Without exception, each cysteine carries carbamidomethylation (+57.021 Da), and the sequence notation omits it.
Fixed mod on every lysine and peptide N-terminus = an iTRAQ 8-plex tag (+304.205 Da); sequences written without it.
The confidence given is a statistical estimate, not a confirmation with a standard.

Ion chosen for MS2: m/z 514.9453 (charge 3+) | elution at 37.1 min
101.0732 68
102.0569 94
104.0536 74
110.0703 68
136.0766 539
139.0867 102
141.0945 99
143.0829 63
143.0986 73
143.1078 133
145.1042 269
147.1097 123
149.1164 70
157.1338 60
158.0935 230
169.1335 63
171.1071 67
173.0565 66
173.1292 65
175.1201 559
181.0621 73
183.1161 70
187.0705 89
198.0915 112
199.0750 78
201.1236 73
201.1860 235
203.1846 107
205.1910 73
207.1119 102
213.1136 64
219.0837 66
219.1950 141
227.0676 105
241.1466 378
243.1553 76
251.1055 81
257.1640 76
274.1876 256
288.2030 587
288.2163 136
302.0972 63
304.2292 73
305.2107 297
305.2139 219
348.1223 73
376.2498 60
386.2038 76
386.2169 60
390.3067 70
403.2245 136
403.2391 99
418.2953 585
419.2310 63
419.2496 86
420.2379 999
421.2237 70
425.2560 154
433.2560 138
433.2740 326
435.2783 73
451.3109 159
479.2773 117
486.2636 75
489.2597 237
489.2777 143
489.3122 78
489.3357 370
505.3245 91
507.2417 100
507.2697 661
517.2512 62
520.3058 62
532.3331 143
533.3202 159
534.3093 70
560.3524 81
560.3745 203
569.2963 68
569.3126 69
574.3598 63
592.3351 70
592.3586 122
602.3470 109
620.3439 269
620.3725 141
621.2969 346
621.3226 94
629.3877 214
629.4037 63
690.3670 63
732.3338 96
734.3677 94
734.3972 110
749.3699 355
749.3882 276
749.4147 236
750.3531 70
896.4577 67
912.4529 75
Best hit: LAASFQSMEVR
Estimated probability: 99%
Elemental formula: C60[13C]7H111N18[15N]O20S; Monoisotopic mass: 1541.8179 Da; Intensity explained: 26%; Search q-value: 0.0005; Residues whose order the peaks leave open: S4-F5, S7-M8
Annotated peaks: b1 418.2953, y1 175.1201, b2 489.3357, y6 749.3699, y5 621.2969, y2 274.1876, y1-NH3 158.0935, whole tag 305.2139, b4-H2O 629.3877, b3 560.3745, y3 403.2245, y6-NH3 732.3338, y2-NH3 257.1640, y3-NH3 386.2038, imm M 104.0536, internal SME 348.1223, a1 390.3067, y4-NH3 517.2512

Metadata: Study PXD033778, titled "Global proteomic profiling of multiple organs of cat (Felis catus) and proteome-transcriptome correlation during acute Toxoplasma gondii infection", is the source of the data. Source species: Felis catus. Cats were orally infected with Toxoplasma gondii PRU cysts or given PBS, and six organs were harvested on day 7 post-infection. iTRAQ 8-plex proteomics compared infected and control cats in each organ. Sample conditions: time: 7 days post-infection. Digest: trypsin. Source instrument: TripleTOF 5600.